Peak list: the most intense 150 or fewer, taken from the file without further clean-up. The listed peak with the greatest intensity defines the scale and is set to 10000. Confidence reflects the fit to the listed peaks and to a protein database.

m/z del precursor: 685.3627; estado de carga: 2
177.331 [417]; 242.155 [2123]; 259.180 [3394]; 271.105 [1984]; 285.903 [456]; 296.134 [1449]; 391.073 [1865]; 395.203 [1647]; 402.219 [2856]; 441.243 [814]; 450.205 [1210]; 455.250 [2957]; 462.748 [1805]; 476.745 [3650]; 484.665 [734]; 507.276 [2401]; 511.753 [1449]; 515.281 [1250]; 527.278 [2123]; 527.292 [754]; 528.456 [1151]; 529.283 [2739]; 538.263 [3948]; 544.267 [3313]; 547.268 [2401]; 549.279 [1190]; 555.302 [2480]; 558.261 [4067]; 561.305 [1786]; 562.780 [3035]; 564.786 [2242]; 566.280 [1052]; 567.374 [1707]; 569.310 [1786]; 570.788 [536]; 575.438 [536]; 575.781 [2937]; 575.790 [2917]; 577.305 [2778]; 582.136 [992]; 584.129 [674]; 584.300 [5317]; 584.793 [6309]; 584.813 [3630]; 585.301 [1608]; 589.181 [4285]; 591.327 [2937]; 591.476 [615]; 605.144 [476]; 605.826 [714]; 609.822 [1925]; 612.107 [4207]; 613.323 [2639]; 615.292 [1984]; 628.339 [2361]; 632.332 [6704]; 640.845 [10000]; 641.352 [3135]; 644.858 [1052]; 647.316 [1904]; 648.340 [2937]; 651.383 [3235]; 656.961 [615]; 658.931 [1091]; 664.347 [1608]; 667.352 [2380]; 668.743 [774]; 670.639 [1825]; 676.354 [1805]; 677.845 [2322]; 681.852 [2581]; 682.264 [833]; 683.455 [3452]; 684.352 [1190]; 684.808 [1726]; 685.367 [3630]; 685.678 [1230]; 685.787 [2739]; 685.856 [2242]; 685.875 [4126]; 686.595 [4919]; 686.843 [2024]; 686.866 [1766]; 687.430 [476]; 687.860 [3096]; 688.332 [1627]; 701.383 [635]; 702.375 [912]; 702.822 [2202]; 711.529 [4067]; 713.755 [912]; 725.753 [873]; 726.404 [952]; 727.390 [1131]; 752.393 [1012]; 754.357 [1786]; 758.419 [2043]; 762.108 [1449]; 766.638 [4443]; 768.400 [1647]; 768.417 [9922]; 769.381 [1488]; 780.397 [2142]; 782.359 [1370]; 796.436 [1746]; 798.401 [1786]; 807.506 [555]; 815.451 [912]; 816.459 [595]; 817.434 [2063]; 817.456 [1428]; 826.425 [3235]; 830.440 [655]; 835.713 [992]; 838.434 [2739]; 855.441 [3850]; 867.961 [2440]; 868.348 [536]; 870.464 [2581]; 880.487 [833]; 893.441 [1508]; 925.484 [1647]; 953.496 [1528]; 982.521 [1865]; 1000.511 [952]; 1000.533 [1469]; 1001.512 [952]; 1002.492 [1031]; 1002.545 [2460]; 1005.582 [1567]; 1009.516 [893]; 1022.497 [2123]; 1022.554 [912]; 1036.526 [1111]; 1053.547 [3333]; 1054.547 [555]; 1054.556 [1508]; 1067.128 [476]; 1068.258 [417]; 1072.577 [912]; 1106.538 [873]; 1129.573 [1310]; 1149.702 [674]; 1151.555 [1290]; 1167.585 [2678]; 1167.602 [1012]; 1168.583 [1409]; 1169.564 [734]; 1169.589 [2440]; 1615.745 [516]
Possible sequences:
- AGLQNAGRSPTNLA (prob. 99%)
Monoisotopic mass: 1368.7110 Da | Precursor error: -0.1 ppm | Cleavages seen: 10 of 13 | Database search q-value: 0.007 | Observed mass: 1368.711 Da | Order not shown by the fragments: A1-L3, N5-A6
Peak assignments: b3 242.16, b10^2+ 476.75, y5 515.28, b11^2+ 527.28, b6-NH3 538.26, y11^2+ 564.79, b12-NH3^2+ 575.78, b12^2+ 584.30, b13-NH3^2+ 632.33, b13^2+ 640.85, b13^2+ isotope 641.35, parent-H2O^2+ 676.35, parent^2+ 685.37, y7 758.42, b8 768.42, y8-NH3 798.40, y8 815.45, y8 isotope 816.46, b9-NH3 838.43, b9 855.44, y10-H2O 982.52, y10 1000.51, y10 isotope 1001.51, b11-NH3 1036.53, b11 1053.55, b11 isotope 1054.55, b11 isotope 1054.56, b12 1167.59, b12 isotope 1168.58

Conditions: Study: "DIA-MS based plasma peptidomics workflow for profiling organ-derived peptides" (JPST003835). The sample is from Mus musculus. Experimental condition: material: liver; extract: endogenous peptide extract. Protease digestion: not performed. The peptides were measured on timsTOF HT.